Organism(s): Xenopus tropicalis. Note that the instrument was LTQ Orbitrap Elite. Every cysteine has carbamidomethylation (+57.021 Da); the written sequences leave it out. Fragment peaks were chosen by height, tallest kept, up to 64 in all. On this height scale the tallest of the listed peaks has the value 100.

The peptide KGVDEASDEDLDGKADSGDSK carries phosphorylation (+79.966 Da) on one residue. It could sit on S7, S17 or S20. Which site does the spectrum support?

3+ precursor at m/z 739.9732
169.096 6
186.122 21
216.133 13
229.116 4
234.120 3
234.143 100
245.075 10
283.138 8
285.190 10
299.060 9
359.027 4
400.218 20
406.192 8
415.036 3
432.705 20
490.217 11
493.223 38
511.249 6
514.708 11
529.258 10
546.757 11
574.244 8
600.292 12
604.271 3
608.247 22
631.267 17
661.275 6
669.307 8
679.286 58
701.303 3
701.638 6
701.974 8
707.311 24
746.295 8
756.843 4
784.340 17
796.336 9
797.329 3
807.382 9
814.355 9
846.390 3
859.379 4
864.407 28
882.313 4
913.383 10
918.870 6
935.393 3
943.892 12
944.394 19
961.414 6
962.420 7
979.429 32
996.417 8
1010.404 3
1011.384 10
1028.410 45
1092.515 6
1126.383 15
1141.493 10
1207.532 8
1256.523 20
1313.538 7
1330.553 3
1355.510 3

Modified at S7: KGVDEAS(+79.97)DEDLDGKADSGDSK. The site that agrees with y(5) at 493.223, y(7) at 679.286 and y(10) at 979.429 is S7 and not S17. The ions y(2) at 234.143, y(5) at 493.223 and y(7) at 679.286 fit S7 and not S20.

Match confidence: 99%
Peak identities:
169.096	b(2)-NH3
186.122	b(2)
216.133	y(2)-H2O
229.116	int DL
234.143	y(2)
245.075	int DE
285.190	b(3)
400.218	b(4)
406.192	y(4)
432.705	y(9) 2+
490.217	y(10) 2+
493.223	y(5)
511.249	b(5)-H2O
514.708	b(10)-H3PO4 2+
529.258	b(5)
546.757	y(11) 2+
600.292	b(6)
604.271	y(12) 2+
608.247	y(6)
661.275	y(7)-H2O
669.307	b(7)-H3PO4
679.286	y(7)
707.311	p-H3PO4 3+
756.843	b(15)-H3PO4 2+
784.340	b(8)-H3PO4
796.336	y(16)-H3PO4 2+
807.382	y(8)
814.355	b(16)-H3PO4 2+
846.390	y(9)-H2O
864.407	y(9)
882.313	b(8)
913.383	b(9)-H3PO4
943.892	b(19)-H3PO4 2+
944.394	b(19)-H3PO4 2+ iso1
961.414	y(10)-H2O
962.420	y(10)-H2O iso1
979.429	y(10)
996.417	y(20)-H3PO4 2+
1028.410	b(10)-H3PO4
1092.515	y(11)
1126.383	b(10)
1141.493	b(11)-H3PO4
1207.532	y(12)
1256.523	b(12)-H3PO4
1313.538	b(13)-H3PO4